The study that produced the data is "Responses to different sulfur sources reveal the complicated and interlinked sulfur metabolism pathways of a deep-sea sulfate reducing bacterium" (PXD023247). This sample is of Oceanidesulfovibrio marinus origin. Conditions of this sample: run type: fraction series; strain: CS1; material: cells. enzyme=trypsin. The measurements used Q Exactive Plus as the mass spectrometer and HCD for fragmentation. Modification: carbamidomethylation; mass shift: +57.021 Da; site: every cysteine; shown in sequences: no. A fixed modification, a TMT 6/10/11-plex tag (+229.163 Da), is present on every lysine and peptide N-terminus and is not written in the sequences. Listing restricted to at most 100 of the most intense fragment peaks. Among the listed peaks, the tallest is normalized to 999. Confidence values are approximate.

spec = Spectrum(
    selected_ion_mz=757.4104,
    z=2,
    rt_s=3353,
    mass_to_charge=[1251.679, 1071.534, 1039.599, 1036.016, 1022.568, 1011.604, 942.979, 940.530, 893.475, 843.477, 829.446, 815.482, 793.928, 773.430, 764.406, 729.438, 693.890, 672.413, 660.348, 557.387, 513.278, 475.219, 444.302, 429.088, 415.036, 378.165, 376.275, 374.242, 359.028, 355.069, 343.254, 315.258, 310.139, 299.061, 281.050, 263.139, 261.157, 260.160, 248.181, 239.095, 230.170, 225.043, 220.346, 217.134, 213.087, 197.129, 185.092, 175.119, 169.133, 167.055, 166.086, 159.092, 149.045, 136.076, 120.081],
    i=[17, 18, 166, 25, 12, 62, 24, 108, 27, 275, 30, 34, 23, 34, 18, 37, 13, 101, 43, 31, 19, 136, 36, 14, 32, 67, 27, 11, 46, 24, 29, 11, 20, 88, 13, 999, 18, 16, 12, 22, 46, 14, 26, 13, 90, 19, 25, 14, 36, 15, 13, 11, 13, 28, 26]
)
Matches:
1. LTIDGNPVPDPF (0.99)
PTMs: only the fixed ones
Formula: C67[13C]4H109N14[15N]O21
Error: +2.3 ppm
Share of listed intensity explained: 77%
Source protein: MerR family transcriptional regulator (DQK91_02310, A0A6P1ZQL0)
Neutral mass: 1512.806 Da
Cleavage: one end was not made by the enzyme
Order taken from the database: none
Interpreted peaks: y2 at 263.139, b6 at 843.477, b8 at 1039.599, y4 at 475.219, b7 at 940.530, b4 at 672.413, int PD at 213.087, y3 at 378.165, a8 at 1011.604, tag ion at 230.170, b5 at 729.438, int PV-CO at 169.133, b2 at 444.302, a6 at 815.482, b3 at 557.387, b1 at 343.254, imm. F at 120.081, int PD-CO at 185.092, int PDP at 310.139, int PV at 197.129, b10 at 1251.679, y1 at 166.086, b8-NH3 at 1022.568, a1 at 315.258